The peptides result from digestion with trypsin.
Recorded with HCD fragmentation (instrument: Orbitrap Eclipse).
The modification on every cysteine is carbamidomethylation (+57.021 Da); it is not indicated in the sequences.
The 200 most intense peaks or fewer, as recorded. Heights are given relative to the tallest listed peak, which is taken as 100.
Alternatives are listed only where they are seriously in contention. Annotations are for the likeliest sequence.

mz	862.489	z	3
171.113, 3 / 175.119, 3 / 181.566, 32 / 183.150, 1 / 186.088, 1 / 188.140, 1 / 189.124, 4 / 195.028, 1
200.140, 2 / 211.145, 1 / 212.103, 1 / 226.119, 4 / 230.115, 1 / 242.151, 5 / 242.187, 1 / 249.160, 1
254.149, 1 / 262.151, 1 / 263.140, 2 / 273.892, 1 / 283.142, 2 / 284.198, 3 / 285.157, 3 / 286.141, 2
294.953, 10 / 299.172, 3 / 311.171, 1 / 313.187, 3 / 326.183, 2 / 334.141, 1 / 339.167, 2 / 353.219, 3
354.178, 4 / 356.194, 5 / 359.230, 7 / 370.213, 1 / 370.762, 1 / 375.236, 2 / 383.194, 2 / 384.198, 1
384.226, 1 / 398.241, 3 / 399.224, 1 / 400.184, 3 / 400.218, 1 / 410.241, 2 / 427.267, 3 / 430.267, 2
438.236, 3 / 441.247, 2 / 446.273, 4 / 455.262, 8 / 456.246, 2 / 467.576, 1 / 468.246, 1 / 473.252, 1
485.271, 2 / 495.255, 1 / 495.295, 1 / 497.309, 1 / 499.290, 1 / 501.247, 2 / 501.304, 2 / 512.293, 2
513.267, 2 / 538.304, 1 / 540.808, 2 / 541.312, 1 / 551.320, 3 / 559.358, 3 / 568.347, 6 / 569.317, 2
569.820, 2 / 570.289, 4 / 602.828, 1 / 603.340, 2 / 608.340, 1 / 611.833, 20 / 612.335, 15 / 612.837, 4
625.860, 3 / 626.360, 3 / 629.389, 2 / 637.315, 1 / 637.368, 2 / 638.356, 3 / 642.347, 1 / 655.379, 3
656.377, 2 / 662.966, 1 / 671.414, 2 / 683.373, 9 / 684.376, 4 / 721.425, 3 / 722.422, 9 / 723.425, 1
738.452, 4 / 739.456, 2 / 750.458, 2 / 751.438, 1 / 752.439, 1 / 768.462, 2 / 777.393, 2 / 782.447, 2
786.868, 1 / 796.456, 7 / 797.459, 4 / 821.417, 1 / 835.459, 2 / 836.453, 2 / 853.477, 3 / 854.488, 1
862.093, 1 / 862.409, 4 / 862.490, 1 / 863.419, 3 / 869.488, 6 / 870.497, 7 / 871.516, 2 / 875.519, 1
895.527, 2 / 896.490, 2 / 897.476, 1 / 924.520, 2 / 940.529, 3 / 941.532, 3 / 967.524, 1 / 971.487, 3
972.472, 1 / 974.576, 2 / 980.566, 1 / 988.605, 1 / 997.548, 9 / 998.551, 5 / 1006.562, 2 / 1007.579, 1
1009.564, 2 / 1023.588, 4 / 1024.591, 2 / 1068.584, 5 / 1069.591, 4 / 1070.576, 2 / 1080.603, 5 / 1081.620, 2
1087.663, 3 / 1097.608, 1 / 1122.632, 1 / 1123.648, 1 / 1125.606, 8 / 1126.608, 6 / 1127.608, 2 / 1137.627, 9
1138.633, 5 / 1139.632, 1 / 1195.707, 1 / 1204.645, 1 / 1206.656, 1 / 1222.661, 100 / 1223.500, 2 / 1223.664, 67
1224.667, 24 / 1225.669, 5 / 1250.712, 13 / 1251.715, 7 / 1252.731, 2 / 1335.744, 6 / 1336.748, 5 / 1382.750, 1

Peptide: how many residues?
Length: 24 residues.

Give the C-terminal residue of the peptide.
It is arginine (R).

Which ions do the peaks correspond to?
y1 (175.119); y2 (262.151); y3 (375.236); y4 (446.273); y5 (559.358); y6 (722.422); y7 (869.488); y8 (940.529); y9 (997.548); y10 (1068.584); y11 (1125.606); y12 (1222.661); y12++ (611.833); y13 (1335.744); y18++ (1009.564); b2 (171.113); b3 (242.151); b4 (356.194); b5 (455.262); b6 (568.347); b7 (738.452); b8 (853.477); b9 (1023.588); b9++ (512.293); b10 (1137.627); b10++ (569.317); b11 (1250.712); b11++ (625.860); y12-H2O (1204.645); y12-H2O++ (602.828); b4-NH3 (339.167); b5-NH3 (438.236); b6-NH3 (551.320); b7-NH3 (721.425); b9-NH3 (1006.562); b21-NH3++ (1097.608); a5 (427.267); prec+++ (862.490); internal IP-CO (183.150); internal AN (186.088); internal IP (211.145); internal PGA (226.119); internal PGAG (283.142); internal LK[Acetyl] (284.198); internal K[Acetyl]N (285.157); internal K[Acetyl]D (286.141); internal PGAGA (354.178); internal VANV (384.226); internal K[Acetyl]NI (398.241); internal LK[Acetyl]D (399.224); internal DK[Acetyl]N (400.184); internal K[Acetyl]DK[Acetyl] (456.246); internal NVLK[Acetyl] (497.309); internal PGAGAF (501.247); internal DK[Acetyl]NI (513.267); internal K[Acetyl]DK[Acetyl]N (570.289); b10++ M+1 (569.820); y12++ M+1 (612.335); y12++ M+2 (612.837); b11++ M+1 (626.360); y6 M+1 (723.425); b7 M+1 (739.456); b8 M+1 (854.488); y8 M+1 (941.532); y9 M+1 (998.551); b9 M+1 (1024.591); y10 M+1 (1069.591); y11 M+1 (1126.608); y11 M+2 (1127.608); b10 M+1 (1138.633); b10 M+2 (1139.632); y12 M+1 (1223.664); y12 M+2 (1224.667); y12 M+3 (1225.669); b11 M+1 (1251.715); y13 M+1 (1336.748)

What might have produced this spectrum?
AVANVLK[Acetyl]DK[Acetyl]NIIPGAGAFYIALSR
Reliability: fairly high, 90%